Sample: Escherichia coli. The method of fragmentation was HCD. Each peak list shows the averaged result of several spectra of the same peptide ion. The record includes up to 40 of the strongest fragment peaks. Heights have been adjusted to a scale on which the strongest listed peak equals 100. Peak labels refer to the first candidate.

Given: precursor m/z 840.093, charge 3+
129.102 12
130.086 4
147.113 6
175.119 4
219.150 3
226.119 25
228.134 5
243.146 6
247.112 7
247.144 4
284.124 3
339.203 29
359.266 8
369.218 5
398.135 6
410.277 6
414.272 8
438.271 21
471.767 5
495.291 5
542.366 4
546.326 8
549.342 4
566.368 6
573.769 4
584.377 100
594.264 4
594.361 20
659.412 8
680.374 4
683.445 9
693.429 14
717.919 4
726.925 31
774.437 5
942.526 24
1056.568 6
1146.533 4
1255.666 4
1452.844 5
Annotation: 147.113 y1, 546.326 y6, 659.412 y7, 774.437 y8, 942.526 y10, 471.767 y10^2, 1056.568 y11, 1255.666 y13, 129.102 y1-H2O, 130.086 y1-NH3, 1146.533 b11-H2O, 573.769 b11-H2O^2
Candidate sequences: {"KMVEAGQM(ox)TATVAQNPADIGATGLK": "tentative, 60%", "KM(ox)VEAGQMTATVAQNPADIGATGLK": "speculative, 30%"}
These differ only in where the modification sits.
Protein match: D-allose-binding periplasmic protein (alsB, P39265)
Protein's organism: Escherichia coli